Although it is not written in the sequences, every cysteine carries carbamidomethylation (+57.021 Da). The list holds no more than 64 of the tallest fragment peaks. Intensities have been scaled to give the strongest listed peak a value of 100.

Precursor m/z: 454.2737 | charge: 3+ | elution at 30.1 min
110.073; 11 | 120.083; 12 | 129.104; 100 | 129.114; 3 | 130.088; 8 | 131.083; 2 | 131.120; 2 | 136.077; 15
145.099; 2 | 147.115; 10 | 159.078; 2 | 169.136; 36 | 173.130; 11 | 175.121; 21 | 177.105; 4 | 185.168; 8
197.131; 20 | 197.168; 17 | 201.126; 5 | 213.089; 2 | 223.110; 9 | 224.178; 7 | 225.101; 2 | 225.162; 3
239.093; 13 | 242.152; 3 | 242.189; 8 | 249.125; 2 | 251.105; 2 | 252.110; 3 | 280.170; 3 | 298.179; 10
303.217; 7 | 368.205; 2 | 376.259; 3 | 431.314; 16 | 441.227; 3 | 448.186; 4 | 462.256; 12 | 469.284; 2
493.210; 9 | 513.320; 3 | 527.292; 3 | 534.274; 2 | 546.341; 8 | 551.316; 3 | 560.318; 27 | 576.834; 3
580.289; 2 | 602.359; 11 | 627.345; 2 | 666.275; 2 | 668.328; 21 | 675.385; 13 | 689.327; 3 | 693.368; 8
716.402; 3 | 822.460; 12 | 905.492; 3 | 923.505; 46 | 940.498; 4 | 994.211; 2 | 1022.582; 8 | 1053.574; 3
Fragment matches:
m/z 120.083: imm. F
m/z 129.104: y1-H2O
m/z 129.114: imm. R
m/z 130.088: y1-NH3
m/z 147.115: y1
m/z 224.178: b2-H2O
m/z 225.162: b2-NH3
m/z 242.189: b2
m/z 280.170: int(PVT-H2O)
m/z 298.179: int(PVT)
m/z 303.217: y2
m/z 431.314: y3
m/z 462.256: y7++
m/z 546.341: y4
m/z 551.316: y9-H2O++
m/z 560.318: y9++
m/z 675.385: y5
m/z 689.327: int(PVTFED)
m/z 822.460: y6
m/z 905.492: y7-H2O
m/z 923.505: y7
m/z 1022.582: y8
Sequence: KLPVTFEDKRK
Probability correct: 99%
Mods: none
Chemical formula: C62H105N17O17
Monoisotopic mass: 1359.7874 Da
Explained intensity: 53%
Cleavages seen: 9 of 10
From protein: Intersectin-2 (ITSN2, Q9NZM3)
Protein positions: 358-368
Organism: Homo sapiens
Residues whose order the peaks leave open: K1-L2

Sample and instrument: The sample under study is from Homo sapiens. Enzyme: trypsin. Ion dissociation was performed by HCD.